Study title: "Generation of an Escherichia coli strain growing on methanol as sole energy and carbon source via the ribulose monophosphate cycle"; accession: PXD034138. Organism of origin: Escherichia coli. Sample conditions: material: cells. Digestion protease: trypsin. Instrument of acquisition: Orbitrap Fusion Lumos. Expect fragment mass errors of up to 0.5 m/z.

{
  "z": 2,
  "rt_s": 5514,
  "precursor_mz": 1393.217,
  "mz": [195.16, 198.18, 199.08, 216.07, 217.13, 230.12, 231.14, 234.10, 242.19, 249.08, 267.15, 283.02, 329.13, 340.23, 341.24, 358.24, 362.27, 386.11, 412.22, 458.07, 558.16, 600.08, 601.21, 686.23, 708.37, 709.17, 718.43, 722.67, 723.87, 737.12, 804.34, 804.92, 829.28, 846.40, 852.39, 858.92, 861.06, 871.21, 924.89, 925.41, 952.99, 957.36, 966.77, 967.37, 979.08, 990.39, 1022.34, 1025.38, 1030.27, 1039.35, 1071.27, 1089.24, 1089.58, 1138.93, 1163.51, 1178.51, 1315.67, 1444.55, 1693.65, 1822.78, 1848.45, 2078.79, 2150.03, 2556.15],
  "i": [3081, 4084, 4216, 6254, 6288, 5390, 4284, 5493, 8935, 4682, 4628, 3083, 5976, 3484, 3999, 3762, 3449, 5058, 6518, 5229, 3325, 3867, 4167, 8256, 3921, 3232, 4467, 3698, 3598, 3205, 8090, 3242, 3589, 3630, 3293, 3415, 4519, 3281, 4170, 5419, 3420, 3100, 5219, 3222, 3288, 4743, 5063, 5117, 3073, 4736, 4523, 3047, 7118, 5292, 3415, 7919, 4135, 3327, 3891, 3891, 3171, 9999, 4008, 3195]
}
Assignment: KSGIGGADGKHGLHEYLQTQVVYLQS
Conf.: 0.99
Mods: none
Elemental formula: C123H193N35O39
Intensity explained: 24%
Backbone bonds with an ion: 8 of 25
Protein match: Lactaldehyde dehydrogenase (aldA, P25553)
Position in protein: 454-479
Species: Escherichia coli
Stretches of unproven order: K1-S2, G3-I4, G5-D8, G9-H14, Y16-Q18, T19-Q20, V21-L24, Q25-S26
Fragment assignments: 199.08 b2-NH3, 216.07 b2, 234.10 y2, 386.11 b4, 686.23 b8, 708.37 y6, 804.34 y13 2+ or b16 2+, 861.06 y14 2+ or b17 2+, 924.89 b18 2+, 990.39 b11-H2O, 1178.51 y10 or b13, 1315.67 b14, 1444.55 b15